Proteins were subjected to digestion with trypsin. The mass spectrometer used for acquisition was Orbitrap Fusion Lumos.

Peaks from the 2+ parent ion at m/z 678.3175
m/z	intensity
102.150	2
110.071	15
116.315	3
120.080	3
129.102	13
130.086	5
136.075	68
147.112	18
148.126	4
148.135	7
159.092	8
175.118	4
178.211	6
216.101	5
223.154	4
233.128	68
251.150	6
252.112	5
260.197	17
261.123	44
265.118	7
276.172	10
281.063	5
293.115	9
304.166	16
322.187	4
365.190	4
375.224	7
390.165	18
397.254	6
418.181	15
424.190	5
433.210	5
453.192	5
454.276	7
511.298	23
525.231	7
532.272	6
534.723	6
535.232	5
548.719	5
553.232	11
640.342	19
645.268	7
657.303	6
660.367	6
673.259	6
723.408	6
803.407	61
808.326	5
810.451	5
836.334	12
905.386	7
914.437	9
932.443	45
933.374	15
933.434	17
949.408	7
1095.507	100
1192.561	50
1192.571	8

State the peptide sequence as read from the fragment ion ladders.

Precursor: m/z 678.3175; charge: 2+; neutral mass: 1354.620 Da.

From the C-terminus, the y series, with water plus one proton (19.018) as its origin:
y1 147.112: +128.094 = K
y2 260.197: +113.085 = L/I
y3 397.254: +137.057 = H
y4 454.276: +57.022 = G
y5 511.298: +57.022 = G
y6 640.342: +129.044 = E
y7 803.407: +163.065 = Y
y8 932.443: +129.036 = E
y9 1095.507: +163.064 = Y
y10 1192.561: +97.054 = P
How far from the last y ion to MH+? 163.07 = Y

b series, N-terminal residue first, counted from a proton (1.007):
b2 261.123: +260.116 = a gap that fits L/I + M(+15.99), or P + Y (order open)
b3 424.190: +163.067 = Y
b4 553.232: +129.042 = E

Peptide matched to the spectrum: YPYEYEGGHIK, computed mass 1354.619 Da. The steps do not tell L from I, so the letters chosen there are not shown by the ladders.

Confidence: 0.99
Ions assigned:
| m/z | ion |
|---|---|
| 1095.507 | y9 |
| 136.075 | immonium Y |
| 233.128 | a2 |
| 803.407 | y7 |
| 1192.561 | y10 |
| 932.443 | y8 |
| 261.123 | b2 |
| 511.298 | y5 |
| 640.342 | y6 |
| 390.165 | int(PYE) |
| 147.112 | y1 |
| 260.197 | y2 |
| 110.071 | immonium H |
| 129.102 | y1-H2O |
| 553.232 | b4 |
| 293.115 | int(YE) |
| 914.437 | y8-H2O |
| 454.276 | y4 |
| 265.118 | int(YE-CO) |
| 525.231 | a4 |
| 397.254 | y3 |
| 251.150 | int(HI) |
| 548.719 | b9(2+) |
| 424.190 | b3 |
| 130.086 | y1-NH3 |
| 365.190 | int(GGHI) |
| 223.154 | int(HI-CO) |